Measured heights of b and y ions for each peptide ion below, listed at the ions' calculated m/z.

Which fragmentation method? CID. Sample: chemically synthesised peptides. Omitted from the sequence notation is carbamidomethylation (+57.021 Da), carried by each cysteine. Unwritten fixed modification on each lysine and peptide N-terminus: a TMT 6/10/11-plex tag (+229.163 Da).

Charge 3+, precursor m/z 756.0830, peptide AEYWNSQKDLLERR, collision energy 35
230.635 3 y3²⁺
301.207 2 b1
331.220 9 y2
343.719 3 y5²⁺
430.250 8 b2
573.347 2 y4
579.861 3 y7²⁺
593.313 4 b3
686.431 23 y5
687.407 11 y9²⁺
733.396 4 b8²⁺
744.428 13 y10²⁺
779.393 4 b4
790.909 100 b9²⁺
801.458 2 y6
837.468 3 y11²⁺
847.451 9 b10²⁺
893.435 4 b5
903.993 16 b11²⁺
919.000 10 y12²⁺
968.514 70 b12²⁺
980.468 2 b6
983.521 3 y13²⁺
1046.565 56 b13²⁺
1108.526 2 b7
1580.811 2 b9

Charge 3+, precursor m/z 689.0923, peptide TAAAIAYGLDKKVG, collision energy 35
331.218 10 b1
402.255 12 b2
445.315 100 y4²⁺
473.292 12 b3
502.829 10 y5²⁺
532.366 10 y3
544.329 24 b4
559.371 19 y6²⁺
587.882 29 y7²⁺
657.413 74 b5
669.413 43 y8²⁺
704.932 14 y9²⁺
728.450 21 b6
761.474 17 y10²⁺
767.456 10 b11²⁺
796.992 21 y11²⁺
832.511 19 y12²⁺
868.030 36 y13²⁺
889.624 7 y4
891.514 12 b7
946.085 19 b12²⁺
948.535 5 b8
1004.650 5 y5
1061.619 2 b9
1117.734 2 y6
1174.756 5 y7
1176.646 26 b10
1337.819 2 y8
1408.856 2 y9

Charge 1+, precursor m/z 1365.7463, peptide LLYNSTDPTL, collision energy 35
456.338 3 b2
619.402 5 b3
733.445 6 b4
820.477 4 b5
921.524 5 b6
1036.551 100 b7
1234.652 7 b9

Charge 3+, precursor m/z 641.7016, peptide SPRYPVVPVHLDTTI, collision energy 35
233.150 2 y2
285.682 7 b3²⁺
367.213 5 b4²⁺
449.224 2 y4
465.274 5 b6²⁺
514.808 18 b7²⁺
562.308 11 y5
563.335 30 b8²⁺
570.356 9 b3
612.869 55 b9²⁺
677.374 5 y12²⁺
681.398 100 b10²⁺
699.367 7 y6
737.940 36 b11²⁺
795.454 34 b12²⁺
845.978 2 b13²⁺
895.488 9 y8
896.501 7 b14²⁺
994.557 2 y9
1028.609 5 b7
1125.662 7 b8
1224.730 2 b9